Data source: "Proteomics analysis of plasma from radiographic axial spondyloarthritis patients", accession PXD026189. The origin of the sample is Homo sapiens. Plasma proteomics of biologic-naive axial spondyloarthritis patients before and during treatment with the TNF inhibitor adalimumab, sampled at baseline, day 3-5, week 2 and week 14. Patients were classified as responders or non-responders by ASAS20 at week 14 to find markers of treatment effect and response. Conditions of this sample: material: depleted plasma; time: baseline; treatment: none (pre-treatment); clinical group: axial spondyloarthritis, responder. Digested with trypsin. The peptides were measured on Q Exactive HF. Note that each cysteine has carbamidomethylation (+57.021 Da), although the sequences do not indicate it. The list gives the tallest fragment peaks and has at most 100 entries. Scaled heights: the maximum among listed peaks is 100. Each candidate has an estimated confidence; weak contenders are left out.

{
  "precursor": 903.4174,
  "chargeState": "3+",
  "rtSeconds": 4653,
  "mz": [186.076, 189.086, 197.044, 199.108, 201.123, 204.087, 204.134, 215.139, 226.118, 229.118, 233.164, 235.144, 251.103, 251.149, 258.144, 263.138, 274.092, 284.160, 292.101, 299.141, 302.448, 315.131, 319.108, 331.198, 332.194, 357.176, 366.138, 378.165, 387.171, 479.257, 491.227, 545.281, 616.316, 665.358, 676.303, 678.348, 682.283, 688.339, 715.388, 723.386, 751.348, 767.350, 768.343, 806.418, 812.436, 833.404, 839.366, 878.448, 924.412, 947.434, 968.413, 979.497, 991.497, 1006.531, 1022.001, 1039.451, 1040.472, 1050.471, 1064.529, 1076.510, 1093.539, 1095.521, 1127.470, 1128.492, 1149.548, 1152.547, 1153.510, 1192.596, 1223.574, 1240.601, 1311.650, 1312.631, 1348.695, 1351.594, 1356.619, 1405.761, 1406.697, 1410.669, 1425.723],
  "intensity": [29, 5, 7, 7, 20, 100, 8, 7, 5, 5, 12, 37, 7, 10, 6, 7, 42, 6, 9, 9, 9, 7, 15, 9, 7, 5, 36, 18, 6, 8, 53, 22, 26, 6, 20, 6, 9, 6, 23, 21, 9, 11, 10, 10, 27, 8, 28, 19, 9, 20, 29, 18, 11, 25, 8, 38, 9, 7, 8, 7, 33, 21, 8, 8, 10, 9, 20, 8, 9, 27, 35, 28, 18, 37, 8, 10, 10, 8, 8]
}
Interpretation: no confident match